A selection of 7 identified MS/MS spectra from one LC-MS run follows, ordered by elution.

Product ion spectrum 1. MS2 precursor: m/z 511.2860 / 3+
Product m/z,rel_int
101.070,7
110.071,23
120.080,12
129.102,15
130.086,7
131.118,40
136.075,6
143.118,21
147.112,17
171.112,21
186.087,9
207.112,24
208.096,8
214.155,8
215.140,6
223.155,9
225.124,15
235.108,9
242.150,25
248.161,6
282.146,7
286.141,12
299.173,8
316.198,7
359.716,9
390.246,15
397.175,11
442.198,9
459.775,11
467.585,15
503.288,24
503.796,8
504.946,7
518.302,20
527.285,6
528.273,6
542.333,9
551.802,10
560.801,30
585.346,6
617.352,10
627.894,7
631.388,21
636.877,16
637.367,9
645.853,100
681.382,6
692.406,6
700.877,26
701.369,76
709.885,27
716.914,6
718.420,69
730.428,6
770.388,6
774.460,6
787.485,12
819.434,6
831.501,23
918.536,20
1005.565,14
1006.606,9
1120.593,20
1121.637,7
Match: IQGLDSSLSLQSRK, 99%
Chemical formula: C64H114N20O23
Marked peaks: 645.853 y12++; 701.369 y13-NH3++; 718.420 y6; 560.801 y10++; 709.885 y13++; 700.877 y13-H2O++; 242.150 b2; 503.288 y9++; 831.501 y7; 631.388 y5; 143.118 internal GL-CO; 171.112 internal GL; 518.302 y4; 918.536 y8; 1120.593 y10; 147.112 y1; 225.124 b2-NH3; 390.246 y3; 129.102 y1-H2O; 1005.565 y9; 286.141 internal GLD; 459.775 y8++; 617.352 y11++; 551.802 y10-H2O++; 186.087 internal QG; 359.716 y6++; 214.155 a2; 299.173 b3; 130.086 y1-NH3; 316.198 y5++; 101.070 imm(Q); 282.146 b3-NH3; 527.285 b5

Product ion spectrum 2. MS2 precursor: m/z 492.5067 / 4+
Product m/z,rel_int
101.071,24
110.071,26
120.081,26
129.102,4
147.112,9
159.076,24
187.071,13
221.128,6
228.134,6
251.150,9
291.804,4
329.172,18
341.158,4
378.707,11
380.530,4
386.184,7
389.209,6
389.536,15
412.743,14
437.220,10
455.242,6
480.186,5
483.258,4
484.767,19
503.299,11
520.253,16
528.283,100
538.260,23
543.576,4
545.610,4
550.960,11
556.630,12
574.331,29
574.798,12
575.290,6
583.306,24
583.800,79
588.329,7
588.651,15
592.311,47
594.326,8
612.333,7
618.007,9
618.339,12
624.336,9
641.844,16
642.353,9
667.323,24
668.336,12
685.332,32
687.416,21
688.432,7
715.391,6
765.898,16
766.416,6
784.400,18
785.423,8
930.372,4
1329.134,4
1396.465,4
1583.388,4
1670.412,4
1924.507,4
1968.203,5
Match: N(+0.98)AIHTFVQSGSHLAAREK, 99%
Chemical formula: C85H135N27O27
Marked peaks: 528.283 y10++; 583.800 y11-NH3++; 592.311 y11++; 685.332 b6; 574.331 y5; 120.081 imm(F); 110.071 imm(H); 667.323 b6-H2O; 101.071 imm(Q); 159.076 a2; 583.306 y11-H2O++; 538.260 b5; 687.416 y6; 484.767 y9++; 784.400 b7; 765.898 y14++; 520.253 b5-H2O; 641.844 y12++; 412.743 y7++; 187.071 b2; 618.339 y17+++ isotope; 556.630 y15+++; 503.299 y4; 437.220 b4; 618.007 y17+++; 251.150 internal IH; 147.112 y1; 594.326 y16+++; 386.184 internal HTF; 715.391 y13++; 228.134 internal VQ; 129.102 y1-H2O

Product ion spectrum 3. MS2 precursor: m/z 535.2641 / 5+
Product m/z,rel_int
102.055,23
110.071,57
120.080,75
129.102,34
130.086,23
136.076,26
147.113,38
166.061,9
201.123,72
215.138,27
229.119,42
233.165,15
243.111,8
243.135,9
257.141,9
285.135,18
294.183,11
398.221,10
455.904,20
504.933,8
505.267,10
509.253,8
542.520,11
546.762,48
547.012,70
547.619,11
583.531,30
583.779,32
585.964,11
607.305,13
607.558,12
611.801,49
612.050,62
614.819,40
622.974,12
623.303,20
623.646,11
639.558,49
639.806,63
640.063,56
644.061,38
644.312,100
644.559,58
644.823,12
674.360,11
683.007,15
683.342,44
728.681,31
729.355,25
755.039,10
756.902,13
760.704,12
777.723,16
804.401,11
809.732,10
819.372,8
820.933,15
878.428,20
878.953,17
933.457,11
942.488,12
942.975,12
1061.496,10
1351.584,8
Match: VELFHYQDGAFHTEYNRAVTFK, 90%
Chemical formula: C124H174N32O35
Marked peaks: 120.080 imm(F); 201.123 a2; 110.071 imm(H); 683.342 y11++; 229.119 b2; 614.819 y10++; 147.113 y1; 129.102 y1-H2O; 728.681 y18+++; 136.076 imm(Y); 102.055 imm(E); 130.086 y1-NH3; 878.428 y15++; 455.904 y11+++; 683.007 y17+++; 933.457 y16-H2O++; 294.183 y2; 585.964 y15+++; 547.619 y14+++; 505.267 y12+++ isotope; 398.221 internal LFH; 504.933 y12+++

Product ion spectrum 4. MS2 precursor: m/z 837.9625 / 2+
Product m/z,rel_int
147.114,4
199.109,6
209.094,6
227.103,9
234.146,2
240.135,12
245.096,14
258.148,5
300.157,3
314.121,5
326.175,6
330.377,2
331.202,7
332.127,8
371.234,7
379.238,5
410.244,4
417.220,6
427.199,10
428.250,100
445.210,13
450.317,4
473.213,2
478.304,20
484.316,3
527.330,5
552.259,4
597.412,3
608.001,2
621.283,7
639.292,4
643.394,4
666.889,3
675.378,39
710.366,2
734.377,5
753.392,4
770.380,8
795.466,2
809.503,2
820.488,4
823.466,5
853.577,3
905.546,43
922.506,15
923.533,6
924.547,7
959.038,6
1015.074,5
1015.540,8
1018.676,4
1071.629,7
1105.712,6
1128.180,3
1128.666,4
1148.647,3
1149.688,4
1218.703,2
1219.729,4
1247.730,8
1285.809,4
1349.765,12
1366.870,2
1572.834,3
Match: EPVPM(+15.99)SLPPALVPPSK, 90%
Chemical formula: C77H127N17O22S
Marked peaks: 428.250 y4; 905.546 y9; 675.378 y13++; 478.304 internal PPALV; 245.096 internal PM(+15.99); 445.210 internal PM(+15.99)SL; 1349.765 y13; 227.103 b2; 770.380 b7; 332.127 internal PM(+15.99)S; 331.202 y3; 199.109 a2; 326.175 b3; 209.094 b2-H2O; 379.238 internal LPPA; 314.121 internal PM(+15.99)S-H2O; 639.292 b6-H2O; 147.114 y1; 552.259 b5-H2O; 410.244 y4-H2O; 234.146 y2

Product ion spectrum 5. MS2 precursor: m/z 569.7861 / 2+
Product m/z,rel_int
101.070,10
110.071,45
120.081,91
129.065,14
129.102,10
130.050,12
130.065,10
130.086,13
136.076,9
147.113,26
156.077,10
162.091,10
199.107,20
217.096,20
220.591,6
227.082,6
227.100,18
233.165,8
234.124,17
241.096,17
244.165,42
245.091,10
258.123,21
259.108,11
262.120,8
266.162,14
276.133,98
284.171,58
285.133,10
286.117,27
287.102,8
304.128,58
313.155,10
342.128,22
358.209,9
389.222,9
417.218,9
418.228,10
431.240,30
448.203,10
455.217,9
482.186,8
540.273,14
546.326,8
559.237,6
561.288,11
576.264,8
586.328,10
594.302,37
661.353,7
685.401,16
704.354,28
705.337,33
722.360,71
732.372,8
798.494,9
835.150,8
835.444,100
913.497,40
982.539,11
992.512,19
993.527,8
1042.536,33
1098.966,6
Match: (+42.01)-NFIQYFHK, 99%
Chemical formula: C56H75N13O13
Marked peaks: 835.444 y6; 276.133 a2; 120.081 imm(F); 722.360 y5; 304.128 b2; 284.171 y2; 110.071 imm(H); 594.302 y4; 705.337 y5-NH3; 431.240 y3; 286.117 b2-H2O; 147.113 y1; 266.162 y2-H2O; 129.065 a1; 130.086 y1-NH3; 129.102 y1-H2O; 418.228 y6++; 101.070 imm(Q); 285.133 internal FH; 136.076 imm(Y); 389.222 a3; 287.102 b2-NH3

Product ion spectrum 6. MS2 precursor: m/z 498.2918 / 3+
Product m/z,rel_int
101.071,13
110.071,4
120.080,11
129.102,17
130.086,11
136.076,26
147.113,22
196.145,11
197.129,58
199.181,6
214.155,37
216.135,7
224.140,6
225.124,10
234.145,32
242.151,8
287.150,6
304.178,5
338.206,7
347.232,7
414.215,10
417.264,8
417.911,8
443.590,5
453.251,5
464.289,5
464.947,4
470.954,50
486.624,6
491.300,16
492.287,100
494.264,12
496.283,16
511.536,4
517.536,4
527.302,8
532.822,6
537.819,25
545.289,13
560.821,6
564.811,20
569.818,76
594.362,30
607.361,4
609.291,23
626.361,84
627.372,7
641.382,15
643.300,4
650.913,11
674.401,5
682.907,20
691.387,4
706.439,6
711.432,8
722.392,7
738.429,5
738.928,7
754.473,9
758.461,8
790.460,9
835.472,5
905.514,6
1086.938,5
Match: QLLFRLLDM(+15.99)LSK, 99%
Chemical formula: C68H117N17O18S
Marked peaks: 492.287 parent-H2O+++; 626.361 y10++; 569.818 y9++; 214.155 a2; 234.145 y2; 594.362 y10-CH4SO++; 537.819 y9-CH4SO++; 609.291 y5; 147.113 y1; 564.811 b9-H2O++; 682.907 y11++; 129.102 y1-H2O; 496.283 y8++; 491.300 b8-H2O++; 641.382 b5-NH3; 101.071 a1; 545.289 y5-CH4SO; 494.264 y4; 130.086 y1-NH3; 120.080 imm(F); 225.124 b2-NH3; 417.911 y10+++; 417.264 internal LFR; 242.151 b2; 216.135 y2-H2O; 347.232 y3; 338.206 b3-NH3; 224.140 b2-H2O; 304.178 internal FR

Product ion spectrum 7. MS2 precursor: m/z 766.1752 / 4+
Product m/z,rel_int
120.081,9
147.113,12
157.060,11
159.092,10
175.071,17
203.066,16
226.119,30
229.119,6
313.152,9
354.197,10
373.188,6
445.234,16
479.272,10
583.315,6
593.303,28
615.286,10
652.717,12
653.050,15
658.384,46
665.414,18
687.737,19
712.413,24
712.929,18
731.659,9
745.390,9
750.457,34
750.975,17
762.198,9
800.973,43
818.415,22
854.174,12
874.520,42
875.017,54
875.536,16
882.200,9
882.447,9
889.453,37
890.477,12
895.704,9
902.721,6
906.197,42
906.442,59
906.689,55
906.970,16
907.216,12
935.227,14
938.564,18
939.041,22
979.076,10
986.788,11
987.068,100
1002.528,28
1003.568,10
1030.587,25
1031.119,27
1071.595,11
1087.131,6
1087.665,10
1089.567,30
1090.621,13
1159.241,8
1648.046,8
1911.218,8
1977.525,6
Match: DIIHNPQALSPQFTGILQLLQSRTSRK, 90%
Chemical formula: C135H225N41O40
Marked peaks: 987.068 y17++; 875.017 y15++ isotope; 658.384 y17+++; 800.973 y14++; 874.520 y15++; 889.453 b8; 750.457 y13++; 226.119 internal PQ; 1089.567 b10; 593.303 b5; 1002.528 b9; 1030.587 y18++; 818.415 b7; 712.929 y12-H2O++; 665.414 y11++; 445.234 b8++; 147.113 y1; 120.081 imm(F); 313.152 internal SPQ; 229.119 b2; 373.188 internal PQF; 1087.131 y19++

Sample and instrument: The biological material was derived from Homo sapiens. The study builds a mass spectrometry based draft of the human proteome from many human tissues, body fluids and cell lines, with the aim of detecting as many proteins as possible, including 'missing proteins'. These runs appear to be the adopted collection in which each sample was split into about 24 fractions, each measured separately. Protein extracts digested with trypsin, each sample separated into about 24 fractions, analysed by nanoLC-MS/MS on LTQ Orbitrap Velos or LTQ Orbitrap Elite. Cleaved with trypsin. Fragmentation: HCD.